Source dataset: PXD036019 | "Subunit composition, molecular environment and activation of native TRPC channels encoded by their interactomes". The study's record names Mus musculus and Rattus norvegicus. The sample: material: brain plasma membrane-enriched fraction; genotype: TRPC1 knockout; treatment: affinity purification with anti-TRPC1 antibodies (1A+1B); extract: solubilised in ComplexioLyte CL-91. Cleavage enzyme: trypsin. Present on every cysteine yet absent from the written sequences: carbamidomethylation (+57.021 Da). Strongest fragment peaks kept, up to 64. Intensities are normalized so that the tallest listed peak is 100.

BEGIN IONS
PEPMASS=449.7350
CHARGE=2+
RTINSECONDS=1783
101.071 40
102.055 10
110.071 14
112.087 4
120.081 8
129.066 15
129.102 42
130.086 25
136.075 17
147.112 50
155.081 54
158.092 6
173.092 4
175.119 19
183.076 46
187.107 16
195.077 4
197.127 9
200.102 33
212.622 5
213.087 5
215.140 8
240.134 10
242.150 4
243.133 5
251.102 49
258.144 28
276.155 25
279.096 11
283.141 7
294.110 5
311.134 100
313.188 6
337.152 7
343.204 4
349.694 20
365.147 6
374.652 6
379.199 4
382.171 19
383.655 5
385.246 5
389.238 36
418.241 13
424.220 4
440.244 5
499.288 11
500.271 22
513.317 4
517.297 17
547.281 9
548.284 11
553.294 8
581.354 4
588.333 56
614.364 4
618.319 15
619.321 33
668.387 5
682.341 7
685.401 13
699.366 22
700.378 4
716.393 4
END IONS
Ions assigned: b3 (311.134), y5 (588.333), a2 (155.081), y1 (147.112), b2 (183.076), y1-H2O (129.102), imm(Q) (101.071), y3 (389.238), internal AQ (200.102), y2-H2O (258.144), y1-NH3 (130.086), y2 (276.155), y4-NH3 (500.271), y6-NH3 (699.366), y6-H2O++ (349.694), b4 (382.171), y4 (517.297), y4-H2O (499.288), imm(E) (102.055), internal LE-CO (215.140), a3 (283.141), b4-NH3 (365.147), internal AQL (313.188), b3-NH3 (294.110), internal LE (243.133), y6 (716.393), internal QL (242.150), y6-NH3 iso1 (700.378)
Top hit: [Gln->pyro-Glu]-QAQAQLEK
Posterior probability: 0.99
Other candidates: none close
PTMs: cyclisation to pyroglutamate on the N-terminus | Monoisotopic mass: 897.4556 Da | Precursor error: -0.2 ppm | Matched intensity: 66% | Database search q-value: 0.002 | Order not shown by the fragments: Q1-A2